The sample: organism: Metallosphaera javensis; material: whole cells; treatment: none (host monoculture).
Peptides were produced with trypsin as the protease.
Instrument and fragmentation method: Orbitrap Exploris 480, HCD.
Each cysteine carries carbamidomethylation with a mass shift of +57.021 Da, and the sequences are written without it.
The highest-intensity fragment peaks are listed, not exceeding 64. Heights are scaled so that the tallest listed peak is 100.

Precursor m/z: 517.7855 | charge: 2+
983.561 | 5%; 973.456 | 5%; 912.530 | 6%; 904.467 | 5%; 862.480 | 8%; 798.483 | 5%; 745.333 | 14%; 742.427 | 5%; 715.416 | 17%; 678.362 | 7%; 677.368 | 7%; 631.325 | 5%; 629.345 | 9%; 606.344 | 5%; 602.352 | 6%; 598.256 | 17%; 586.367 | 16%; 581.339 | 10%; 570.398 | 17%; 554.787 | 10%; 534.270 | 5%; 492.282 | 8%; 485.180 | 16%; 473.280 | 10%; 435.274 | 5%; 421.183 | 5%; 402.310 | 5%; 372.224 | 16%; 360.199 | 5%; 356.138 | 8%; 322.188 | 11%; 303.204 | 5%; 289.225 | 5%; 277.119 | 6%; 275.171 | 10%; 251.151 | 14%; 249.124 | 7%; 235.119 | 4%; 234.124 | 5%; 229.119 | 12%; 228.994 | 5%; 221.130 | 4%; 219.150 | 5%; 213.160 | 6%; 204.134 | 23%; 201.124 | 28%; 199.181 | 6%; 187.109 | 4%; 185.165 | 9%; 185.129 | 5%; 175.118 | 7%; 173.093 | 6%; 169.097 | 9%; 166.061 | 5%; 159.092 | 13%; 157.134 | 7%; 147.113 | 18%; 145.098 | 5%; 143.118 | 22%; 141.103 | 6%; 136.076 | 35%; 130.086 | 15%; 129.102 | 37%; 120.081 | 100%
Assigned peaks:
immonium F 120.081
a2 145.098
b2 173.093
y1 175.118
y3 360.199
y4 473.280
y5 586.367
y6 715.416
y7 862.480
Match: ATFELINAR [99%]
Molecular formula: C46H75N13O14 | Calculated mass: 1033.5556 Da | Intensity explained: 24% | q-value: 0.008 | Neutral mass: 1033.556 Da | Residues the ladder does not order: A1-T2, N7-A8